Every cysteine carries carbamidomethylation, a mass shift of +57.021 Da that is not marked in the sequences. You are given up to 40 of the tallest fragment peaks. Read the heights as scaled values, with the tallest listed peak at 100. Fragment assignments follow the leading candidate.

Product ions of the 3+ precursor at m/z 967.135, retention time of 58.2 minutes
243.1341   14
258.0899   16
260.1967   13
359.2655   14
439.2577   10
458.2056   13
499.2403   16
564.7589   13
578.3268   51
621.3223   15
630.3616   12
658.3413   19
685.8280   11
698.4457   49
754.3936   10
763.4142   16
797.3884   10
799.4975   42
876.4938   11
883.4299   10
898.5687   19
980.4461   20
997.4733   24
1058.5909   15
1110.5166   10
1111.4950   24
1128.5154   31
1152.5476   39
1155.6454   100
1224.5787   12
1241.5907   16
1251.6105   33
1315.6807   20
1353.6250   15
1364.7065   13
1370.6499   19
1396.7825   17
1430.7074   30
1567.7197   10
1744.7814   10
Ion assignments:
260.1967: y2 +LK
359.2655: y3 +V
698.4457: y6 +PEI
799.4975: y7 +T
898.5687: y8 +V
1058.5909: y9 +C
1155.6454: y10 +P
578.3268: y10(2+)
1315.6807: y11 +C
658.3413: y11(2+)
1430.7074: y12 +D
754.3936: b6
883.4299: b7 +E
997.4733: b8 +N
499.2403: b8(2+)
1128.5154: b9 +M
564.7589: b9(2+)
1241.5907: b10 +L
1370.6499: b11 +E
685.8280: b11(2+)
1744.7814: b14 +VDC
980.4461: b8-17
1110.5166: b9-18
1111.4950: b9-17
1224.5787: b10-17
1353.6250: b11-17
1567.7197: b13-17
243.1341: LE internal
258.0899: CP internal
439.2577: PEIV internal
458.2056: PCVT internal
Match: QHFVLEENMLEVDCPCVTPEIVLK
Assignment confidence: almost certain
Mods: only the fixed ones
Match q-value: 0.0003
Neutral mass: 2898.383 Da

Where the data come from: For digestion, trypsin was used. The mass spectrometer used for acquisition was Q Exactive HF.